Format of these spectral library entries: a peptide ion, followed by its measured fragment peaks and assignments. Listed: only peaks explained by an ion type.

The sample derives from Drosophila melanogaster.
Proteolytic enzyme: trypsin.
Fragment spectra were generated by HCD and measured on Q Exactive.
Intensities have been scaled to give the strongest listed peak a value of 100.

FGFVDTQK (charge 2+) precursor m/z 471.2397
<peaks>
101.071;6% "immonium Q",
120.081;100% "immonium F",
129.102;20% "y1-H2O",
130.086;10% "y1-NH3",
147.113;12% "y1",
177.102;8% "a2",
187.108;4% "internal-VD-CO",
189.087;2% "internal-DT-CO",
205.097;9% "b2",
212.103;2% "internal-TQ-H2O",
215.101;2% "internal-VD",
217.081;4% "internal-DT",
230.114;3% "internal-TQ",
257.160;2% "y2-H2O",
258.144;6% "y2-NH3",
275.171;3% "y2",
376.219;6% "y3",
491.245;9% "y4",
590.314;7% "y5",
737.383;4% "y6",
794.403;10% "y7"
</peaks>
Posterior probability: 99%

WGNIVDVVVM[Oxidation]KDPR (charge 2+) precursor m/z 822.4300
<peaks>
159.092;19% "immonium W",
175.120;12% "y1",
200.139;5% "internal-NI-CO",
228.134;3% "internal-NI",
244.109;4% "b2",
255.145;3% "y2-NH3",
272.171;100% "y2",
285.156;5% "internal-GNI",
341.122;5% "b3-NH3",
358.149;20% "b3",
443.239;8% "a4",
471.234;4% "b4",
761.397;4% "y6",
796.467;3% "y7-CH4SO",
860.468;4% "y7",
959.544;4% "y8",
1010.563;7% "y9-CH4SO",
1074.563;9% "y9",
1109.633;8% "y10-CH4SO",
1173.634;8% "y10",
1308.691;4% "b12-CH4SO",
1372.689;4% "b12"
</peaks>
Posterior probability: 99%

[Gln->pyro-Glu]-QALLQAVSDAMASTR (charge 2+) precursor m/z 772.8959
<peaks>
101.071;22% "immonium Q",
155.081;8% "a2",
158.092;7% "y1-NH3",
172.107;7% "internal-QA-CO",
175.119;20% "y1",
200.104;12% "internal-QA",
242.151;31% "internal-LQ",
268.166;8% "a3",
276.164;9% "y2",
296.160;19% "b3",
363.197;19% "y3",
381.250;30% "a4",
409.244;45% "b4",
426.271;9% "internal-ALLQ",
434.234;21% "y4",
537.302;18% "b5",
559.762;8% "y11-H2O^2+",
565.274;12% "y5",
608.340;47% "b6",
636.312;44% "y6",
751.339;19% "y7",
838.373;88% "y8",
937.440;56% "y9",
1008.477;100% "y10",
1136.529;26% "y11"
</peaks>
Posterior probability: 90%